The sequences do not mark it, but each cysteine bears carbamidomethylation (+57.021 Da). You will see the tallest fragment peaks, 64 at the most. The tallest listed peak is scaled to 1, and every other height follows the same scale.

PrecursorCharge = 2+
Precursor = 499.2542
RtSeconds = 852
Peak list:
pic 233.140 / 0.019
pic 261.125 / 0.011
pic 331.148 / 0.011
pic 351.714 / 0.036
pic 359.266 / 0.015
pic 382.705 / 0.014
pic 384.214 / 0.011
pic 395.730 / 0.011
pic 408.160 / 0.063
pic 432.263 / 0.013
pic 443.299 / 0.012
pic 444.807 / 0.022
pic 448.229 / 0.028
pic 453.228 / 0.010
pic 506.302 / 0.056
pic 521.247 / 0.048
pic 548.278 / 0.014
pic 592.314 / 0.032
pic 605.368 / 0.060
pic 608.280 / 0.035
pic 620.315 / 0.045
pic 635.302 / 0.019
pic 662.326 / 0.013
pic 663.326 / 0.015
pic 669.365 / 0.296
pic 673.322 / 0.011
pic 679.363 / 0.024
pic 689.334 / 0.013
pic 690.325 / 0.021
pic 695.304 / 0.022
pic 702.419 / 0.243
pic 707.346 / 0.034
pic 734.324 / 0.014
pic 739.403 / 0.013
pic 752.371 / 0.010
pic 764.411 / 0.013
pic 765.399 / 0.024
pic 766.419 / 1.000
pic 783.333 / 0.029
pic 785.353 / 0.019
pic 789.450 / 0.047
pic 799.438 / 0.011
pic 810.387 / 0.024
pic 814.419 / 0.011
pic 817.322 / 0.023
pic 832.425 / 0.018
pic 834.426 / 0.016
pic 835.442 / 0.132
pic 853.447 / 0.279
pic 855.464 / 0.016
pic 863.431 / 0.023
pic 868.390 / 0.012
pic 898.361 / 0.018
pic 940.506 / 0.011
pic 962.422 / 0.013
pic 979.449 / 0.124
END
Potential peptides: {"GSSPYM[Oxidation]IVK": "confident, 99%"}
Modified residues: oxidation on M6; Bonds covered: 5 of 8; Termini: one end was not made by the enzyme; Stretches of unproven order: G1-S2, I7-K9
What each peak is: 261.125 is internal PY, 359.266 is y3+, 408.160 is internal PYM[Oxidation], 506.302 is y4+, 521.247 is internal PYM[Oxidation]I, 605.368 is y5-CH4SO+, 620.315 is internal PYM[Oxidation]IV, 669.365 is y5+, 702.419 is y6-CH4SO+, 734.324 is b7-H2O+, 766.419 is y6+, 789.450 is y7-CH4SO+, 835.442 is y7-H2O+, 853.447 is y7+

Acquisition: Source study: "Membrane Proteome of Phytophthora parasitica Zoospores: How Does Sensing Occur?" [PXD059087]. Sample: Phytophthora nicotianae. Digestion was done with trypsin. Data were collected on timsTOF Pro.